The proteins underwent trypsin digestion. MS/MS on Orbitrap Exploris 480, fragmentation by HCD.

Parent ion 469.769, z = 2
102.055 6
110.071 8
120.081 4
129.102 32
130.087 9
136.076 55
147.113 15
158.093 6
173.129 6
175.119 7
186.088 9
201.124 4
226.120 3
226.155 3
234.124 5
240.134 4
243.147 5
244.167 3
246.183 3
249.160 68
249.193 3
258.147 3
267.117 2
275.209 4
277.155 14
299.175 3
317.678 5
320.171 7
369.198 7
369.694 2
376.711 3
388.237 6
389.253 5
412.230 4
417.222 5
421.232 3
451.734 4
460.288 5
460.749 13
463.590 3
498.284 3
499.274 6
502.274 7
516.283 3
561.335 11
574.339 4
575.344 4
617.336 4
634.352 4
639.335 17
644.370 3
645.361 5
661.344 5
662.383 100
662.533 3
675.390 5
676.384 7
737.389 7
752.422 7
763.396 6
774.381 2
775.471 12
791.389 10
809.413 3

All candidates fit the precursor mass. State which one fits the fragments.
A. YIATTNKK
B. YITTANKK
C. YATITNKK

YITTANKK, labeled B. The number of matched b and y ions is 7 for A, 9 for B and 5 for C.

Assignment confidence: 0.99
Explained peaks: {"y1": 147.113, "y2": 275.209, "y3": 389.253, "y4": 460.288, "y5": 561.335, "y6": 662.383, "y7": 775.471, "y7^2+": 388.237, "b2": 277.155, "y1-H2O": 129.102, "y1-NH3": 130.087, "y6-H2O": 644.370, "y6-NH3": 645.361, "a2": 249.160, "int AN-CO": 158.093, "int AN": 186.088, "int NK": 243.147, "Y immonium": 136.076}